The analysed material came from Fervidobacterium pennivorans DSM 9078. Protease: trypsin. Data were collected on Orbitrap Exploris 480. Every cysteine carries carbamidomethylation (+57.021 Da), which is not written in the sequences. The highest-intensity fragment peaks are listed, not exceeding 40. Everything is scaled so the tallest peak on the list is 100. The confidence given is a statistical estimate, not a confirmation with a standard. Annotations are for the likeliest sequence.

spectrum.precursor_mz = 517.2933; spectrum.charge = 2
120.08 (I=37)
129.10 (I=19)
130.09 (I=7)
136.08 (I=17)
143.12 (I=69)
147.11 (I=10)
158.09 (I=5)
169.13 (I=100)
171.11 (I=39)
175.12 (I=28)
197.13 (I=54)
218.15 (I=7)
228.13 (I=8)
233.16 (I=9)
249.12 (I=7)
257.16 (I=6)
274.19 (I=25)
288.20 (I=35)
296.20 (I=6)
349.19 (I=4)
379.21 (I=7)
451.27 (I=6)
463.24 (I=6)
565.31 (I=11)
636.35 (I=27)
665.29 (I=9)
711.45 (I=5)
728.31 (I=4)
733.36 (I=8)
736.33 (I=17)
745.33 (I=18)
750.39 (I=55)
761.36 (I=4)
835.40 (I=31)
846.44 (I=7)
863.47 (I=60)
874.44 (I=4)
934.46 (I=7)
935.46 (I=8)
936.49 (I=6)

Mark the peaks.
175.12: y1 +R; 288.20: y2 +L; 451.27: y3 +Y; 565.31: y4 +N; 636.35: y5 +A; 750.39: y6 +N; 863.47: y7 +L; 171.11: b2 +AV; 158.09: y1-NH3; 733.36: y6-NH3; 846.44: y7-NH3; 143.12: a2; 228.13: internal LN; 136.08: immonium Y

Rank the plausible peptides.
  AVLNANYLR (99%)

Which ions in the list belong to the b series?
b2.